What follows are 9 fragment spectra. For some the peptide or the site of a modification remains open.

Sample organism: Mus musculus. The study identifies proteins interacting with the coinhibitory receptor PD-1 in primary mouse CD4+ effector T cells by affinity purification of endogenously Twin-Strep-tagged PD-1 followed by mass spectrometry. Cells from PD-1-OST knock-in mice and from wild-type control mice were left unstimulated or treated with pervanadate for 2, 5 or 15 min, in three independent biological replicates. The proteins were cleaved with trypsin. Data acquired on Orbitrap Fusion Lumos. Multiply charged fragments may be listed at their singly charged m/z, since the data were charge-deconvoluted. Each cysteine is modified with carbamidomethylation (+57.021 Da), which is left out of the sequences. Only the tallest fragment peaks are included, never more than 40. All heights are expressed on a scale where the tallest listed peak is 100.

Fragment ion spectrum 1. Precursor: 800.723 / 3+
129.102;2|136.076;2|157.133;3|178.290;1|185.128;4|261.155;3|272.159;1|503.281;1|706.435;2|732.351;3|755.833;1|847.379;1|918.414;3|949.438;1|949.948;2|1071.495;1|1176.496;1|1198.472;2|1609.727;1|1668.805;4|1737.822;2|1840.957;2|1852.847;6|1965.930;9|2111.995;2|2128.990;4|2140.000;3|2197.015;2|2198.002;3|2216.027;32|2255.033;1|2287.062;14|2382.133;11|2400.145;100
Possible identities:
* LASYLDKVRALEEANADLEVK and an iron(III) ion in place of three protons (+52.911 Da), position not fixed by the fragments | possible
Peaks accounted for: 129.102 (y1-H2O), 136.076 (Imm-Y), 157.133 (a2), 185.128 (b2), 272.159 (b3), 755.833 (y13 2+), 918.414 (y16-NH3 2+), 1609.727 (y14), 1737.822 (y15), 1852.847 (y16), 1965.930 (y17), 2128.990 (y18), 2198.002 (y19-H2O), 2216.027 (y19), 2287.062 (y20), 2400.145 (parent)

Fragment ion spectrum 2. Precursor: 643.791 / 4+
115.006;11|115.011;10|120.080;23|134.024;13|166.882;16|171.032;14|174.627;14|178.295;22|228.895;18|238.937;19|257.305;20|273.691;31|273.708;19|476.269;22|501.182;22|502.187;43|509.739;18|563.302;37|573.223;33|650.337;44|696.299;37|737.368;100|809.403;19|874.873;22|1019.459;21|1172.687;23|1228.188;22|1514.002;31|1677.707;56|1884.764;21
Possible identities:
* LCY[Phospho]VALGFEQEMATAASSSSLEK | possible
* LCYVALGFEQEMAT[Phospho]AASSSSLEK | unlikely
Peaks accounted for (best match): 120.080 (Imm-F), 476.269 (y4), 563.302 (y5), 650.337 (y6), 737.368 (y7)

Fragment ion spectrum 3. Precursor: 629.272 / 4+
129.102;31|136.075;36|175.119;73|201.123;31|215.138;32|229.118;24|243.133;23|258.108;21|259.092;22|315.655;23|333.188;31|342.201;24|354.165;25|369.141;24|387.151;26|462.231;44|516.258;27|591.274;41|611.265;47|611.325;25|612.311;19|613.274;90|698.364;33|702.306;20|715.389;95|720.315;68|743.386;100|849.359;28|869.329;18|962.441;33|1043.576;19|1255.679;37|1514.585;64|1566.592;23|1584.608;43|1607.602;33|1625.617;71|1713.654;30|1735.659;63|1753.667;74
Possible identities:
* KMQQNIQELEEQLEEEESAR with an iron(III) ion in place of three protons (+52.911 Da); the site is not settled | probable
Peaks accounted for: 175.119 (y1), 215.138 (internal EL-CO), 243.133 (internal EL), 258.108 (internal QE), 259.092 (internal EE), 315.655 (b5 2+), 333.188 (y3), 462.231 (y4), 516.258 (b4), 591.274 (y5), 613.274 (b5-NH3), 702.306 (y6-H2O), 715.389 (a6), 720.315 (y6), 743.386 (b6), 849.359 (y7), 962.441 (y8), 1514.585 (y12), 1625.617 (y13-H2O), 1753.667 (y14-H2O)

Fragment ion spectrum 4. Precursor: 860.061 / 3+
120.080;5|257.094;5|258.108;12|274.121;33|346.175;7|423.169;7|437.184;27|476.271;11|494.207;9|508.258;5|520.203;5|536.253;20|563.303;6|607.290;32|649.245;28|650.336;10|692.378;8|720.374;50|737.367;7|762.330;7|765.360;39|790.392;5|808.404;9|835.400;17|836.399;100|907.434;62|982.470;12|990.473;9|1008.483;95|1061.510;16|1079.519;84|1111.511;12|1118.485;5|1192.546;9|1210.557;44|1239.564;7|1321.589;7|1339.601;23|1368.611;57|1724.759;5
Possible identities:
* LCYVALDFEQEMATAAS[Formyl]SSSLEK | probable
* LCYVALDFEQEMATAASS[Formyl]SSLEK | unlikely
Calculated monoisotopic mass: 2577.1615 Da
Peaks accounted for (best match): 120.080 (Imm-F), 258.108 (internal EQ), 274.121 (b2), 423.169 (internal CYV), 437.184 (b3), 476.271 (y4), 494.207 (internal CYVA), 508.258 (a4), 520.203 (internal DFEQ), 536.253 (b4), 563.303 (y5), 607.290 (b5), 650.336 (y6), 692.378 (a6), 720.374 (b6), 765.360 (y7), 835.400 (b7), 836.399 (y8), 907.434 (y9), 982.470 (b8), 990.473 (y10-H2O), 1008.483 (y10), 1061.510 (y11-H2O), 1079.519 (y11), 1111.511 (b9), 1192.546 (y12-H2O), 1210.557 (y12), 1239.564 (b10), 1321.589 (y13-H2O), 1339.601 (y13), 1368.611 (b11), 1724.759 (b15-H2O)

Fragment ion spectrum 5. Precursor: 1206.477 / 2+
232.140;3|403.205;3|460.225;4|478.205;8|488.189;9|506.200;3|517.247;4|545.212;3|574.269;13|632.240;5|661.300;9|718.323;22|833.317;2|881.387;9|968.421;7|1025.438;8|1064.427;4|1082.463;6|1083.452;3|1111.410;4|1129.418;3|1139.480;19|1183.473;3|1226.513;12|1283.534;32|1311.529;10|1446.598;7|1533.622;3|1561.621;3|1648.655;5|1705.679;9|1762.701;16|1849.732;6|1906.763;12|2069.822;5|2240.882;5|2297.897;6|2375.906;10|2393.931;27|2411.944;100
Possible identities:
* GGGGGGYGSGGSS[Formyl]YGSGGGSYGSGGGGGGGR | probable
Calculated monoisotopic mass: 2410.9395 Da
Peaks accounted for: 232.140 (y2), 403.205 (y5), 460.225 (y6), 478.205 (a7), 488.189 (b7-H2O), 506.200 (b7), 517.247 (y7), 545.212 (b8-H2O), 574.269 (y8), 632.240 (b9-H2O), 661.300 (y9), 718.323 (y10), 833.317 (b12-H2O), 881.387 (y11), 968.421 (y12), 1025.438 (y13), 1082.463 (y14), 1111.410 (b14-H2O), 1129.418 (b14), 1139.480 (y15), 1226.513 (y16), 1283.534 (y17), 1446.598 (y18), 1561.621 (y19), 1648.655 (y20), 1705.679 (y21), 1762.701 (y22), 1849.732 (y23), 1906.763 (y24), 2069.822 (y25), 2240.882 (y28), 2297.897 (y29), 2411.944 (parent)

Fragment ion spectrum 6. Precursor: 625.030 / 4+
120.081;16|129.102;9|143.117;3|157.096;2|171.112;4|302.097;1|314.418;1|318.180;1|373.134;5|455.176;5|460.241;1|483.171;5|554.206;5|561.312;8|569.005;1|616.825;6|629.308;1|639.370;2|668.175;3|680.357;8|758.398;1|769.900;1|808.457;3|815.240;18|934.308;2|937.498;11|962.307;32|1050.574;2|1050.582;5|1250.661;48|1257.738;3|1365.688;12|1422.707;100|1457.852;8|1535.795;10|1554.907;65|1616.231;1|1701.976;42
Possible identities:
* GVDDLDFFIGDEAIEKPTYATK + an iron(III) ion in place of three protons (+52.911 Da) (site open) | probable
Peaks accounted for: 120.081 (Imm-F), 129.102 (a2), 143.117 (internal IG-CO), 157.096 (b2), 171.112 (internal IG), 302.097 (internal GDE), 318.180 (internal FIG), 373.134 (internal GDEA), 561.312 (y10 2+), 616.825 (y11-H2O 2+), 668.175 (b6), 680.357 (y6), 808.457 (y7), 815.240 (b7), 934.308 (a8), 937.498 (y8), 962.307 (b8), 1050.582 (y9), 1250.661 (y11), 1365.688 (y12), 1422.707 (y13), 1535.795 (y14)

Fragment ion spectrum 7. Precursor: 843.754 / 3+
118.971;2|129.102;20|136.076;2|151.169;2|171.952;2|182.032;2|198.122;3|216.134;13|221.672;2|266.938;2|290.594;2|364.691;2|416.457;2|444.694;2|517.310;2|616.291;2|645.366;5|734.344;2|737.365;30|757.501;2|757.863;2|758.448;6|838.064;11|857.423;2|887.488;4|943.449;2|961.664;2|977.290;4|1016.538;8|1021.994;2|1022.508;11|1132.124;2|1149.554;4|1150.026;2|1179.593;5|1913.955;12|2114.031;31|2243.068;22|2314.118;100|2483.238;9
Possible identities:
* SKAEAESLYQS[Formyl]KYEELQITAGR | likely
Peaks accounted for: 136.076 (Imm-Y), 198.122 (b2-H2O), 216.134 (b2), 517.310 (y5), 616.291 (b6), 645.366 (y6), 758.448 (y7), 838.064 (parent-NH3 3+), 857.423 (y14 2+), 887.488 (y8), 1016.538 (y9), 1021.994 (y17 2+), 1149.554 (b20 2+), 1179.593 (y10), 1913.955 (y16), 2114.031 (y18), 2243.068 (y19), 2314.118 (y20)

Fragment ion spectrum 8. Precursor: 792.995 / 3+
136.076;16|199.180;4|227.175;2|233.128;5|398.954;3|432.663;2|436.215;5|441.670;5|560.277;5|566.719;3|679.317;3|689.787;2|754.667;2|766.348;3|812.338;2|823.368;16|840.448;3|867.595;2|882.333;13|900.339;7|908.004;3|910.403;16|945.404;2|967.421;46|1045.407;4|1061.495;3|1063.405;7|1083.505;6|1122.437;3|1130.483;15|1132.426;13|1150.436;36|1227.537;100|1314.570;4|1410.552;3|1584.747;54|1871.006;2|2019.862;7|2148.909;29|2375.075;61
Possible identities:
* HGS[Formyl]GSGQSSSYSPYGSGSGWSSSR | unlikely
* HGSGSGQSS[Formyl]SYSPYGSGSGWSSSR | unlikely
* HGSGSGQSSS[Formyl]YSPYGSGSGWSSSR | unlikely
* HGSGSGQS[Formyl]SSYSPYGSGSGWSSSR | unlikely
Peaks accounted for (best match): 136.076 (Imm-Y), 436.215 (y4), 441.670 (b10-H2O 2+), 566.719 (b12-H2O 2+), 679.317 (y6), 766.348 (y7), 823.368 (y8), 882.333 (b10-H2O), 900.339 (b10), 910.403 (y9), 967.421 (y10), 1063.405 (b11), 1122.437 (a12), 1130.483 (y11), 1132.426 (b12-H2O), 1150.436 (b12), 1227.537 (y12), 1314.570 (y13), 1410.552 (b14)

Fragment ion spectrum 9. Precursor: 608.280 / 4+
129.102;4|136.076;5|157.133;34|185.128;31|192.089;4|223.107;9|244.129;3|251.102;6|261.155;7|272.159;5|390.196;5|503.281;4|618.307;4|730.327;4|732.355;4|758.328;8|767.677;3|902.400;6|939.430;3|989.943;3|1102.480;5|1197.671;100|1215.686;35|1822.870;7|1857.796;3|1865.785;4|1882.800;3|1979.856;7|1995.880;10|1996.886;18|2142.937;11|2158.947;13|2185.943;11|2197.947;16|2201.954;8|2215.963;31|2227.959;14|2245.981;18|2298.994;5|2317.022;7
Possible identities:
* LASYLDKVQALEEANNDLENK, carrying an iron(III) ion in place of three protons (+52.911 Da) at an undetermined site | probable
Peaks accounted for: 129.102 (y1-H2O), 136.076 (Imm-Y), 157.133 (a2), 185.128 (b2), 244.129 (y2-NH3), 261.155 (y2), 272.159 (b3), 390.196 (y3), 503.281 (y4), 618.307 (y5), 732.355 (y6), 989.943 (y17-NH3 2+), 1865.785 (y16-NH3), 1882.800 (y16), 1995.880 (y17), 1996.886 (y17 isotope), 2158.947 (y18), 2227.959 (y19-H2O), 2245.981 (y19), 2298.994 (y20-H2O), 2317.022 (y20)